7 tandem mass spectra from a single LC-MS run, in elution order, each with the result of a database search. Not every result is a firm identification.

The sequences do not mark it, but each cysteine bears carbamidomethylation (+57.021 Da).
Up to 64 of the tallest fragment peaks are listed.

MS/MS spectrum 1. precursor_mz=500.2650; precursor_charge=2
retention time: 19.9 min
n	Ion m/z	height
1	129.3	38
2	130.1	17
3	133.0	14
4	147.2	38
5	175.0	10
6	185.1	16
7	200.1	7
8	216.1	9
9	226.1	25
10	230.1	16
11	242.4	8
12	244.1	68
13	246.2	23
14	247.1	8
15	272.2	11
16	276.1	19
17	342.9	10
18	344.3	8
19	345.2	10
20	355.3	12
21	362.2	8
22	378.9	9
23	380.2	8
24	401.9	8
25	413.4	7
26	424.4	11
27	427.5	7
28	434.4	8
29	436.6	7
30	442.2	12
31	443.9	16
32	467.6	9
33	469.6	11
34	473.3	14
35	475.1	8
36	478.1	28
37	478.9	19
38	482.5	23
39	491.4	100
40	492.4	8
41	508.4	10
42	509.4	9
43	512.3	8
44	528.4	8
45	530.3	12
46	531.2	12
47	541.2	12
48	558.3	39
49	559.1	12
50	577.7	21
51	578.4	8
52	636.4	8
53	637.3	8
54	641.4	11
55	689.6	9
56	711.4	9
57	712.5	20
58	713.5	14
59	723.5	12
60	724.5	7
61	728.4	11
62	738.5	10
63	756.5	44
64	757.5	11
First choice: (carb)-SRDGVPTPK
Confidence: 0.75
Alternatives: nothing close
Labelled peaks: {"147.2": "y1", "244.1": "y2", "345.2": "y3", "558.3": "b5", "756.5": "b7", "427.5": "b8++", "129.3": "y1-H2O", "637.3": "b6-H2O", "442.2": "y4 or b4-NH3", "541.2": "y5 or b5-NH3", "491.4": "parent-H2O++", "559.1": "b5 iso1", "757.5": "b7 iso1"}

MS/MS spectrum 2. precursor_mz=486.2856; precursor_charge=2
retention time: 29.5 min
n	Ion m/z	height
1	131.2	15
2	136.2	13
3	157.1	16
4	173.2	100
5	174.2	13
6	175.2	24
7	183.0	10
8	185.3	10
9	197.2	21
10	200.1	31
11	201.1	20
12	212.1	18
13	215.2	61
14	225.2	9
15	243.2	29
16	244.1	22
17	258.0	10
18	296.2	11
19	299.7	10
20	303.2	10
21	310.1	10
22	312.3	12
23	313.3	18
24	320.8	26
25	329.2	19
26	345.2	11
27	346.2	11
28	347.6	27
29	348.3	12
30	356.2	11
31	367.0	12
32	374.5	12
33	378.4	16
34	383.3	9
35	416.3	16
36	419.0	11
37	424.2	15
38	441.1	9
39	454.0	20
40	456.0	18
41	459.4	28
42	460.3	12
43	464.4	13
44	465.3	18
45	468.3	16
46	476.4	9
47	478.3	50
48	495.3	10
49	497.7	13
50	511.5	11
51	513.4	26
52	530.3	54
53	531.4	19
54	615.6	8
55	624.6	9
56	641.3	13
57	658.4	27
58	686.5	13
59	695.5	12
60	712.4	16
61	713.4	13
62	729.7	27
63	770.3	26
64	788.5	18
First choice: ELAQAIK(carb)R
Confidence: 0.90
Alternatives: nothing close
Labelled peaks: {"175.2": "y1", "346.2": "y2", "459.4": "y3", "530.3": "y4", "658.4": "y5", "729.7": "y6", "243.2": "b2", "157.1": "y1-H2O", "225.2": "b2-H2O", "296.2": "b3-H2O", "424.2": "b4-H2O", "495.3": "b5-H2O", "215.2": "a2", "513.4": "b5 or y4-NH3", "531.4": "y4 iso1"}

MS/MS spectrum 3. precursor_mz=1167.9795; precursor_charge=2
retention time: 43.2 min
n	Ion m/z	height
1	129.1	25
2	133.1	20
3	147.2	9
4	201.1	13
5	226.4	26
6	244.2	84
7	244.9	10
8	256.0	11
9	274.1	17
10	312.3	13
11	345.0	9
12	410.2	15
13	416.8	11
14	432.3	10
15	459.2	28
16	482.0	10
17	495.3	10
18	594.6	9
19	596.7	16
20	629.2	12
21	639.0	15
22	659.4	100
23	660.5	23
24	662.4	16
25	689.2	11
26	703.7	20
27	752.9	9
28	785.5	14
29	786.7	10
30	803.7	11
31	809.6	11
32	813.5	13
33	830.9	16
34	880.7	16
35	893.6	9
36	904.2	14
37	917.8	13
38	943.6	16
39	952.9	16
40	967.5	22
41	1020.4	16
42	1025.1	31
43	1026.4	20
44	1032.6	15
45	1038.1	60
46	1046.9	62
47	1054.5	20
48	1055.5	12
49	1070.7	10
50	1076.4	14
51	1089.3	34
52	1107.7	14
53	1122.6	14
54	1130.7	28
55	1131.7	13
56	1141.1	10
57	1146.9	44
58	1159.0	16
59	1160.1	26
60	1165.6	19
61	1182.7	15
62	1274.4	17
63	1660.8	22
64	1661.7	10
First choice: no confident match

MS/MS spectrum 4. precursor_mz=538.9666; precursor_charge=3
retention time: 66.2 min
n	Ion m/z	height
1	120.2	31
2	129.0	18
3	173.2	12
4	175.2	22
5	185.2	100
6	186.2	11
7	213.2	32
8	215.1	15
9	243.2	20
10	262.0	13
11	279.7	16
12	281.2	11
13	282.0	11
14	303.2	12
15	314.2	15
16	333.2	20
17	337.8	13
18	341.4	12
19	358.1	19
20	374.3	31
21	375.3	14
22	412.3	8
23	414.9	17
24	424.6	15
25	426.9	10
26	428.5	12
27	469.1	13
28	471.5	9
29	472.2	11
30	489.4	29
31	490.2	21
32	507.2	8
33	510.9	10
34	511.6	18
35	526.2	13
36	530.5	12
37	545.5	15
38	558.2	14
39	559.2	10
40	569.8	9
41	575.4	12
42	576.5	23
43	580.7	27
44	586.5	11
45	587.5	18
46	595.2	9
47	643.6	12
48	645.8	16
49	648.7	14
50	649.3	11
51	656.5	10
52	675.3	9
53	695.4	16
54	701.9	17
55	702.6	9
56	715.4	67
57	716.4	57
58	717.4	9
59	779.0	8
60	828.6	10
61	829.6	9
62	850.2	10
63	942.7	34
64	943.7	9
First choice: LVIEAFNLPEN(deam)AKR
Confidence: 0.95
Alternatives: nothing close
Labelled peaks: {"175.2": "y1", "303.2": "y2", "374.3": "y3", "489.4": "y4", "715.4": "y6", "828.6": "y7", "414.9": "y7++", "942.7": "y8", "545.5": "y9++", "701.9": "y12++", "213.2": "b2", "185.2": "a2", "120.2": "imm F", "943.7": "y8 iso1"}

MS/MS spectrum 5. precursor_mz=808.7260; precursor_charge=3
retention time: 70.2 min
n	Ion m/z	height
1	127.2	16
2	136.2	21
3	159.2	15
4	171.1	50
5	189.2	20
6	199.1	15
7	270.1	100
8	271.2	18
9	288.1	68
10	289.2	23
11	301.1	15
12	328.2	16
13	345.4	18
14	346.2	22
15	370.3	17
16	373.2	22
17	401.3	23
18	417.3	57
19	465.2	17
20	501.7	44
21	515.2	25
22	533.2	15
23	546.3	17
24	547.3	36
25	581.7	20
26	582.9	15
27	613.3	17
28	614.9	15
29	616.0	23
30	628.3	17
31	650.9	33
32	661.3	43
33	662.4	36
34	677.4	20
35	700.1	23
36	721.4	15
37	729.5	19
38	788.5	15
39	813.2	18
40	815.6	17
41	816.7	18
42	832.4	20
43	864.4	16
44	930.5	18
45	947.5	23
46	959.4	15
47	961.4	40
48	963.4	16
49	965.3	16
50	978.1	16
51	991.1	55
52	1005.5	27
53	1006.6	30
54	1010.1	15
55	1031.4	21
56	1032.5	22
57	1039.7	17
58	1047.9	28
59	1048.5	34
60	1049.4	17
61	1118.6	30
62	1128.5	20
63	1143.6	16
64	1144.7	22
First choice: STVIGGVNADYSVLTDK(carb)DEAGNR
Confidence: 0.90
Alternatives: nothing close
Labelled peaks: {"346.2": "y3", "417.3": "y4", "546.3": "y5", "661.3": "y6", "832.4": "y7", "947.5": "y8", "1048.5": "y9", "1118.6": "y21++", "189.2": "b2", "288.1": "b3", "401.3": "b4", "515.2": "b6", "328.2": "y3-H2O", "1143.6": "y10-H2O", "171.1": "b2-H2O", "270.1": "b3-H2O", "136.2": "imm Y", "1049.4": "y9 iso1"}

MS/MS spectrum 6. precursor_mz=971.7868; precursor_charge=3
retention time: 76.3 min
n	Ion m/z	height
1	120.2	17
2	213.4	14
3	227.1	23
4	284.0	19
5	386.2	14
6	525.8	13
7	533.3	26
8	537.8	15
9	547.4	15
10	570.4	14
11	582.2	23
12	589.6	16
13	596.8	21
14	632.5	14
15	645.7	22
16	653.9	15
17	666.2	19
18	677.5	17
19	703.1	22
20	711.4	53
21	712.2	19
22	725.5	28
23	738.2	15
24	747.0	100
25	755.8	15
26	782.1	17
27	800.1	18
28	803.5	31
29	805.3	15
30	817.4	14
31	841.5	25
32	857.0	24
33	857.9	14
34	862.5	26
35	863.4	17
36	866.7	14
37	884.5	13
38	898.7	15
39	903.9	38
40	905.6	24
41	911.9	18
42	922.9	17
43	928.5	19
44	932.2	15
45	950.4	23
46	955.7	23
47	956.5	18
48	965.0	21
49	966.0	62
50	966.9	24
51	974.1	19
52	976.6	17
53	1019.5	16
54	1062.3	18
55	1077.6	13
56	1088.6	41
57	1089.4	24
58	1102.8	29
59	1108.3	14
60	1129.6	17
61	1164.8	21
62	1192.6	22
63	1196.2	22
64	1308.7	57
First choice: no peptide assigned

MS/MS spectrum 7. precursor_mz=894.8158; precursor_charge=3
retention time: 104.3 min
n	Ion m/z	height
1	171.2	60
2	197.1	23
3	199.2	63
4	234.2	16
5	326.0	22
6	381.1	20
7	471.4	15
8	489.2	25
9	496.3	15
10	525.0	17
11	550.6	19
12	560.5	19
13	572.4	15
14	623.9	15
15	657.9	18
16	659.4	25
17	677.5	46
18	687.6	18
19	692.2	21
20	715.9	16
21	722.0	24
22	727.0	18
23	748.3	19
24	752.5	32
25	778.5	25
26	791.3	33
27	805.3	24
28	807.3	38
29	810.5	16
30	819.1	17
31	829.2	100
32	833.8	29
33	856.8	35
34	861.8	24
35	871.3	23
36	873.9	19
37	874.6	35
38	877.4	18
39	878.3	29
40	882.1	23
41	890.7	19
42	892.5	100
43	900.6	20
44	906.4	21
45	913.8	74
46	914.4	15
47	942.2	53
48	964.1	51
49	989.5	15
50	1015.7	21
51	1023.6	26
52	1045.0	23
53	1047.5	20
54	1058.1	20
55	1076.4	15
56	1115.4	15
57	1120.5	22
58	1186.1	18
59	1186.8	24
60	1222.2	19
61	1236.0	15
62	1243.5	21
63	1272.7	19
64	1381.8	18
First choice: unassigned

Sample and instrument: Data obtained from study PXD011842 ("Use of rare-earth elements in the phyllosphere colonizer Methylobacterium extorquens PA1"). The sample under study is from Methylorubrum extorquens PA1. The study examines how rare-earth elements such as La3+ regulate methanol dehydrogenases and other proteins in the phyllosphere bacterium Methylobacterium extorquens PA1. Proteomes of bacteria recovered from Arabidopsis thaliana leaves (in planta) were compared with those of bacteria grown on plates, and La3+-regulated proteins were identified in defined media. Conditions of this sample: strain: PA1; material: bacterial cells. The enzyme used for digestion was trypsin. The measurements used Orbitrap Fusion as the mass spectrometer and HCD for fragmentation. Fragment m/z values are accurate only to about 0.5.